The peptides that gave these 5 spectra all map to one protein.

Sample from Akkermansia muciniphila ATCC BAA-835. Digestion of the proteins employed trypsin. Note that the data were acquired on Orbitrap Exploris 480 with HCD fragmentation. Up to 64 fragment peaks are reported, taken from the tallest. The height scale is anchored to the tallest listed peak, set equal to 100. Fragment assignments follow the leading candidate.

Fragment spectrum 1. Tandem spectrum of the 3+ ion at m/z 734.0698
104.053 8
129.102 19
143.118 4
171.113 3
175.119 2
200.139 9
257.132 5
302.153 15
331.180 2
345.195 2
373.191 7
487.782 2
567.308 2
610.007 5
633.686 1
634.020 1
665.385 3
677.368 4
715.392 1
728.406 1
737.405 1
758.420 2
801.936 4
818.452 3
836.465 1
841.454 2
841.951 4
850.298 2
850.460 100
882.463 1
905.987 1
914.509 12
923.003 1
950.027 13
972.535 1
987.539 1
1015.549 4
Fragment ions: 104.053 = imm(M) | 143.118 = a2 | 171.113 = b2 | 175.119 = y1 | 200.139 = int AK | 302.153 = b3 | 331.180 = int MAK | 345.195 = a4 | 373.191 = b4 | 487.782 = y8^2 | 633.686 = y17^3 | 634.020 = y17^3 M+1 | 665.385 = y11^2 | 677.368 = y18^3 | 758.420 = y13^2 | 801.936 = y14^2 | 818.452 = y7 | 841.454 = y15-18^2 | 841.951 = y15-17^2 | 850.460 = y15^2 | 905.987 = y16-17^2 | 914.509 = y16^2 | 950.027 = y17^2 | 1015.549 = y18^2
Sequence: GLMAKPSGEIIERPITANFR
Estimated probability: 99%

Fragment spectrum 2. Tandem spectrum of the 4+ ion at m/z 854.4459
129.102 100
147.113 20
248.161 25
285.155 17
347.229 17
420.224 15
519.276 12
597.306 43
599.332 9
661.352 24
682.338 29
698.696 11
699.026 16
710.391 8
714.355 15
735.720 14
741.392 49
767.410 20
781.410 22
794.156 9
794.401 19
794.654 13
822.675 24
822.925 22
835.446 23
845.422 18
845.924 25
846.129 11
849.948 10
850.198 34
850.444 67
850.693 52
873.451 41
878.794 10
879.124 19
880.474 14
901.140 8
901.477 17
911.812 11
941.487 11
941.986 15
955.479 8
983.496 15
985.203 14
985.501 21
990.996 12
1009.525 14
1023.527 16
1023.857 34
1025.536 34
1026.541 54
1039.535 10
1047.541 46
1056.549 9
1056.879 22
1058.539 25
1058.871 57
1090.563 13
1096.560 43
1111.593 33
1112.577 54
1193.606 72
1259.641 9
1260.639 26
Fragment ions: 129.102 = y1-18 | 147.113 = y1 | 248.161 = y2 | 347.229 = y3 | 519.276 = y5 | 597.306 = y11^2 | 599.332 = b5 | 661.352 = y12^2 | 682.338 = y6 | 698.696 = b17^3 | 699.026 = b17^3 M+1 | 710.391 = b11^2 | 714.355 = b6 | 741.392 = b18^3 | 767.410 = b12^2 | 781.410 = y7 | 794.156 = y27^4 | 794.401 = y27^4 M+1 | 794.654 = y27^4 M+2 | 835.446 = y15^2 | 849.948 = precursor-18^4 | 850.198 = precursor-17^4 | 850.444 = precursor-17^4 M+1 | 850.693 = precursor-17^4 M+2 | 873.451 = b14^2 | 878.794 = b22^3 | 879.124 = b22^3 M+1 | 880.474 = y8 | 901.140 = y23^3 | 901.477 = y23^3 M+1 | 911.812 = b23^3 | 941.487 = y17^2 | 941.986 = y17^2 M+1 | 983.496 = b16^2 | 1009.525 = y9 | 1023.527 = b26^3 | 1023.857 = b26^3 M+1 | 1039.535 = y26^3 | 1047.541 = b17^2 | 1056.549 = b27^3 | 1056.879 = b27^3 M+1 | 1058.539 = y27^3 | 1058.871 = y27^3 M+1 | 1096.560 = y10 | 1111.593 = b18^2 | 1193.606 = y11 | 1259.641 = b21-17^2
Sequence: KIGYHDWIRLHNPDYGKKPSEVVYGDVTK
Estimated probability: 99%

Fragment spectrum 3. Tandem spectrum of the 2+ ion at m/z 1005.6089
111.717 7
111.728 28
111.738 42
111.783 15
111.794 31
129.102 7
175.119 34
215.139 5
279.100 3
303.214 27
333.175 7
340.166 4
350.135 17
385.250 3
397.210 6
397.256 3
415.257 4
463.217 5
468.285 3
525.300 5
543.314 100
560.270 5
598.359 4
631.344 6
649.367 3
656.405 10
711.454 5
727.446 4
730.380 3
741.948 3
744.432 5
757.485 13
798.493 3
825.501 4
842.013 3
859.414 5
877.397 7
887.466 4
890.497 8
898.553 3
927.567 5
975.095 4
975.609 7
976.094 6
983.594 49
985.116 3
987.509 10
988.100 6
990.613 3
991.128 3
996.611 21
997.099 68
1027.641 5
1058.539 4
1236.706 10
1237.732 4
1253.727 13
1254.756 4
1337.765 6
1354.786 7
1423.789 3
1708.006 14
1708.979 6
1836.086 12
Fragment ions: 175.119 = y1 | 215.139 = b2 | 303.214 = y2 | 415.257 = b4 | 598.359 = b11^2 | 741.948 = y12^2 | 757.485 = b7 | 798.493 = y13^2 | 842.013 = y14^2 | 898.553 = y15^2 | 983.594 = b9 | 996.611 = precursor-18^2 | 997.099 = precursor-17^2 | 1027.641 = y8 | 1236.706 = y10-17 | 1253.727 = y10 | 1337.765 = y11-17 | 1354.786 = y11 | 1708.006 = b15 | 1836.086 = b16
Sequence: TLLSLKTPEVIIRNEKR
Estimated probability: 99%

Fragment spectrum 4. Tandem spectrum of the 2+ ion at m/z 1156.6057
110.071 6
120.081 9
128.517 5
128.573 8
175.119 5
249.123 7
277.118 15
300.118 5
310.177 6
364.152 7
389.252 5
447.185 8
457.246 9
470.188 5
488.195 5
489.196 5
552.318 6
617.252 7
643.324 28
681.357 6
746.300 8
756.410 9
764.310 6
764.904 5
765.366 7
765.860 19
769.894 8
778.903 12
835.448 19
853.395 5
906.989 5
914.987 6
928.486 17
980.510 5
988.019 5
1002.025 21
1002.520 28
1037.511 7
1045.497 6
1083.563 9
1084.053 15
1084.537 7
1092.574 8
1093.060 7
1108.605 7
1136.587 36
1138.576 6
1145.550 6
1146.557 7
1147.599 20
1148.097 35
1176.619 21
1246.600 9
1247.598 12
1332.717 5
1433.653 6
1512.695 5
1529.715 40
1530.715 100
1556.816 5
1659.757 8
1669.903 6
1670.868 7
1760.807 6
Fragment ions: 110.071 = imm(H) | 120.081 = imm(F) | 310.177 = y2 | 457.246 = y3 | 643.324 = y4 | 756.410 = y5 | 769.894 = b14-18^2 | 778.903 = b14^2 | 835.448 = b15^2 | 853.395 = b7 | 928.486 = b16^2 | 980.510 = y7 | 1002.025 = b17^2 | 1002.520 = b17^2 M+1 | 1037.511 = b9 | 1083.563 = b18^2 | 1136.587 = b10 | 1147.599 = precursor-18^2 | 1148.097 = precursor-17^2 | 1176.619 = y9 | 1332.717 = b12 | 1556.816 = b14 | 1669.903 = b15
Sequence: ERMGHIELAVPVSHIWFYK
Estimated probability: 85%
Other contenders: REMGHIELAVPVSHIWFYK 15%
The order of two neighbouring residues is in doubt.
Probable second peptide in the scan: FESTSTEPGETTSFEEYLTR, charge 2, m/z 1156.01; its peaks: 175.119 = y1 | 277.118 = b2 | 364.152 = b3 | 389.252 = y3 | 552.318 = y4 | 681.357 = y5 | 1145.550 = y9 | 1246.600 = y10 | 1529.715 = y13

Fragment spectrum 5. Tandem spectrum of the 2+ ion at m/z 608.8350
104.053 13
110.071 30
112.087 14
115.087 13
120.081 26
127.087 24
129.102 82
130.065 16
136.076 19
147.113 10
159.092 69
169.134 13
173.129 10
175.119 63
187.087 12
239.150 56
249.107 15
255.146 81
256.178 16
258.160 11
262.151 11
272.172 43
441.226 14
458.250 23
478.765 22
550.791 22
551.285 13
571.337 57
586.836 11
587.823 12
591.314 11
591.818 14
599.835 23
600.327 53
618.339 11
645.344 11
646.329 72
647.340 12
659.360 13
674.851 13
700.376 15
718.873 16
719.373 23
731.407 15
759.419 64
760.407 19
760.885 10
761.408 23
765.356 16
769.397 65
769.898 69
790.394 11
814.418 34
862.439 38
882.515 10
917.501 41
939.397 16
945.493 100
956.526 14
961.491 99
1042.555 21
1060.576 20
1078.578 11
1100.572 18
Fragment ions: 112.087 = imm(R-17) | 120.081 = imm(F) | 159.092 = imm(W) | 175.119 = y1 | 239.150 = b2-17 | 255.146 = y2-17 | 256.178 = b2 | 272.172 = y2 | 441.226 = y3-17 | 458.250 = y3 | 550.791 = y8-17^2 | 571.337 = y4 | 599.835 = precursor-18^2 | 600.327 = precursor-17^2 | 618.339 = a5 | 646.329 = b5 | 700.376 = y5 | 759.419 = b6 | 814.418 = y6 | 917.501 = a7 | 945.493 = b7 | 961.491 = y7 | 1042.555 = b8 | 1100.572 = y8-17
Sequence: VRFNEIWPR
Estimated probability: 99%

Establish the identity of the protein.
DNA-directed RNA polymerase subunit beta' (rpoC, B2UQY1).

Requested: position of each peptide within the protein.
ERMGHIELAVPVSHIWFYK (103-121), TLLSLKTPEVIIRNEKR (285-301), KIGYHDWIRLHNPDYGKKPSEVVYGDVTK (552-580), VRFNEIWPR (590-598), GLMAKPSGEIIERPITANFR (747-766).

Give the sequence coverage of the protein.
covered=94; length=1398 residues; coverage=7%